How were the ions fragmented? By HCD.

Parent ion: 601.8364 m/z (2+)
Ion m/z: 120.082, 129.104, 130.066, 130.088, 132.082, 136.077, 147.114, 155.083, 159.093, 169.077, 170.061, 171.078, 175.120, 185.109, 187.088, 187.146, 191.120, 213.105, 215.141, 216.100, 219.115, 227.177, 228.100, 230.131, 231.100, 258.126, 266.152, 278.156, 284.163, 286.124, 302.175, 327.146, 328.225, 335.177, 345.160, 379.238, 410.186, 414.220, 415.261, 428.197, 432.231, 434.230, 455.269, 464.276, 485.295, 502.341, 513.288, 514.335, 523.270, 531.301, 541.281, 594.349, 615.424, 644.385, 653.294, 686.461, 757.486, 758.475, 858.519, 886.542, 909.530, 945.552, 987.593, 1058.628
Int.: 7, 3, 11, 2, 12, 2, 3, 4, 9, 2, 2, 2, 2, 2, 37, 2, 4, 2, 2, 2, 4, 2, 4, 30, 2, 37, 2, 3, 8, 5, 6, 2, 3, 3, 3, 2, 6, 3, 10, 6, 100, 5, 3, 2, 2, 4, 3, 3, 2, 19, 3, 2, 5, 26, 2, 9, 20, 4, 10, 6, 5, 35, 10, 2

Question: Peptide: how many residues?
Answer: The peptide is 11 residues long.

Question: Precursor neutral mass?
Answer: A neutral mass of 1201.658 Da follows from (m/z − 1.00728) × 2.

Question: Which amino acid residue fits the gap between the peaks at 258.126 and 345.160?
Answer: Delta = 87.034; match: serine (S) (residue mass 87.032).

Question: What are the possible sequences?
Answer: AWSTIIVPGMK (confidence 99%)

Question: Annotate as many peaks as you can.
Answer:
- y1-H2O, 129.104
- y1-NH3, 130.088
- y1, 147.114
- internal PG, 155.083
- imm(W), 159.093
- internal TI-CO, 187.146
- internal TI, 215.141
- internal II, 227.177
- a2, 230.131
- b2, 258.126
- y5^2, 266.152
- y2, 278.156
- internal STI-H2O, 284.163
- internal PGM, 286.124
- internal STI, 302.175
- b3-H2O, 327.146
- internal TII, 328.225
- y3, 335.177
- b3, 345.160
- y7^2, 379.238
- y4-H2O, 414.220
- internal STII, 415.261
- b4-H2O, 428.197
- y4, 432.231
- y9-H2O^2, 464.276
- y5, 531.301
- b5-H2O, 541.281
- y6, 644.385
- y8, 858.519
- y9, 945.552

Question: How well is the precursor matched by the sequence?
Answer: Referenced to the computed m/z of 601.8337, the error is +4.4 ppm.